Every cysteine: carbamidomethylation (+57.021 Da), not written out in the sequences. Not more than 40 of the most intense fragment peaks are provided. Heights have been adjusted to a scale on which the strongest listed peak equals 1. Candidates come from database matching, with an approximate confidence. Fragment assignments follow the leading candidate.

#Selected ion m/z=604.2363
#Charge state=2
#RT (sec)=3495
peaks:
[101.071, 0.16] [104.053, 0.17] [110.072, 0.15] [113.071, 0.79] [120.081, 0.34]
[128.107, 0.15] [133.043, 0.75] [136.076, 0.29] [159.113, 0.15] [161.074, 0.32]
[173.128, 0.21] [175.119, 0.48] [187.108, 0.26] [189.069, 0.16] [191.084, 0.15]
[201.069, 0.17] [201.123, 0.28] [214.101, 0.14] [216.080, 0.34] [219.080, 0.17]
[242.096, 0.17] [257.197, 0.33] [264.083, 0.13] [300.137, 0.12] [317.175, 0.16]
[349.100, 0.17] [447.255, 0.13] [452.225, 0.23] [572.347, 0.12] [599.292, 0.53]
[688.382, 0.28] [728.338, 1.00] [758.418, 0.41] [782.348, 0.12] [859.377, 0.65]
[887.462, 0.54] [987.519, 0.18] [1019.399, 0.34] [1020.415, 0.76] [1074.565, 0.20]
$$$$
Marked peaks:
175.119  y1
452.225  y3
599.292  y4
728.338  y5
859.377  y6
1019.399  y7
189.069  b2
349.100  b3
161.074  a2
104.053  imm. M
120.081  imm. F
133.043  imm. C(cam)
136.076  imm. Y
Interpretation: GMCMEFNYR
Confidence: 0.99
PTMs: only the fixed ones
Calculated monoisotopic mass: 1206.4620 Da
Share of listed intensity explained: 45%
Backbone bonds with an ion: 6 of 8
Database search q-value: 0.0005
Protein match: GH12158p (anon-WO0140519.42, Q9VFT7)
Observed mass: 1206.458 Da
Residues whose order the peaks leave open: G1-M2, N7-Y8

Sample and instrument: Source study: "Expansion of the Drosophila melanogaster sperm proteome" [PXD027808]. In terms of species, the sample is from Drosophila melanogaster. Recorded for this sample: strain: w1118; material: sperm from seminal vesicles; time: 7 days old; medium: cornmeal medium. Digestion of the proteins employed trypsin. For these measurements the instrument was Q Exactive.